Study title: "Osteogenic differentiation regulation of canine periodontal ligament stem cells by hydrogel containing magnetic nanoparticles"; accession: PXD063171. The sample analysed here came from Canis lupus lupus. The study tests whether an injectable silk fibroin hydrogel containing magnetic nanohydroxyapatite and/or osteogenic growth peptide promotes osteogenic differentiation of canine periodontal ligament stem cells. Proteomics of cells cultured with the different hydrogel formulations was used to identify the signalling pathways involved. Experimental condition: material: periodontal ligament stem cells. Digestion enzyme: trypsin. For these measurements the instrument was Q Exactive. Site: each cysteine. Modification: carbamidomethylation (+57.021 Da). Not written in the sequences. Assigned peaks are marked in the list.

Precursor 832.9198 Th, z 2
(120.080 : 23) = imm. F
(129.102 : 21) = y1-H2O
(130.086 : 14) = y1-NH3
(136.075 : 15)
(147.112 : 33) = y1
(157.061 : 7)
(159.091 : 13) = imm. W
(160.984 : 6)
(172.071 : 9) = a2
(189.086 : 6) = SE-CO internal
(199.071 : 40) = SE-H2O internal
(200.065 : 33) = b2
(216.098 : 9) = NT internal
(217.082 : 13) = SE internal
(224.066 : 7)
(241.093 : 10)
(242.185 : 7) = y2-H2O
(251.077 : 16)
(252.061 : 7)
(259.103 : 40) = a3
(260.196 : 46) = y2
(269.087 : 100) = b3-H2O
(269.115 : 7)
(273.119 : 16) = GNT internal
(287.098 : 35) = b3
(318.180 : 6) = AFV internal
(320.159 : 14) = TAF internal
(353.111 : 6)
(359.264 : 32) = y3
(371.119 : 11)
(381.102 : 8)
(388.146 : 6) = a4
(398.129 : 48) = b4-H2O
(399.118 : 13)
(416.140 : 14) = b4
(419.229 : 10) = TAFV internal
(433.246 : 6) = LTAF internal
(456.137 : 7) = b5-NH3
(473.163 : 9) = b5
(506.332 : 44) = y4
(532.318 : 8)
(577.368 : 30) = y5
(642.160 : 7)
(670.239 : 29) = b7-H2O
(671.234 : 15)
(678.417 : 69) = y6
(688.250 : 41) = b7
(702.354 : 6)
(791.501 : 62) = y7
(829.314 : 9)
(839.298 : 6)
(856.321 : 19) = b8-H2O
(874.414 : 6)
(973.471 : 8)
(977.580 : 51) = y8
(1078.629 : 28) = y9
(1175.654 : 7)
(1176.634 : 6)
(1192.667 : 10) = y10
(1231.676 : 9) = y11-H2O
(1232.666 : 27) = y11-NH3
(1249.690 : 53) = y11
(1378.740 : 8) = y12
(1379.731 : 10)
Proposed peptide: [+27.9949]-GNSEGNTWLTAFVLK [highly likely]
Monoisotopic mass: 1663.8206 Da; Intensity explained: 84%; Cleavages seen: 13 of 14; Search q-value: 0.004; Source protein: Alpha-2-macroglobulin (A2M, Q7SIH1); Protein positions: 1070-1084; Taxon: Bos taurus; Precursor neutral mass: 1663.825 Da; Order not fixed by the main ion series: G1-N2